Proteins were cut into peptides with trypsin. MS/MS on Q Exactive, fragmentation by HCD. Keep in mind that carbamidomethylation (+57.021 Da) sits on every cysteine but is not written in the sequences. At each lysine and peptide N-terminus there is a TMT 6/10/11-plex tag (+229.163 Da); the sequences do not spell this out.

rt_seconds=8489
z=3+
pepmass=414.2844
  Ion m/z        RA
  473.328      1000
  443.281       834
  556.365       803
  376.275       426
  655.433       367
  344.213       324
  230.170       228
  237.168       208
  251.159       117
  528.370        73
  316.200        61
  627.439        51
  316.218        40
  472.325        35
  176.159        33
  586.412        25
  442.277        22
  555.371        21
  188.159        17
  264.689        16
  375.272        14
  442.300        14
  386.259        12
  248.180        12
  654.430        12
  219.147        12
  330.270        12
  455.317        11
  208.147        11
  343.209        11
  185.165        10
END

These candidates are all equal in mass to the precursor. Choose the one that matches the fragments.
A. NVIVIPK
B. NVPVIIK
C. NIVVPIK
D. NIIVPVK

NVIVIPK (A). In terms of matched b and y ions, the counts are 8 for A, 3 for B, 5 for C and 2 for D.

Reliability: near certain, 98%
Interpreted peaks:
tag ion 230.170
y2(2+) 237.168
a1 316.218
b1 344.213
y1 376.275
b2 443.281
y2-H2O 455.317
y2 473.328
a3 528.370
b3 556.365
y3 586.412
a4 627.439
b4 655.433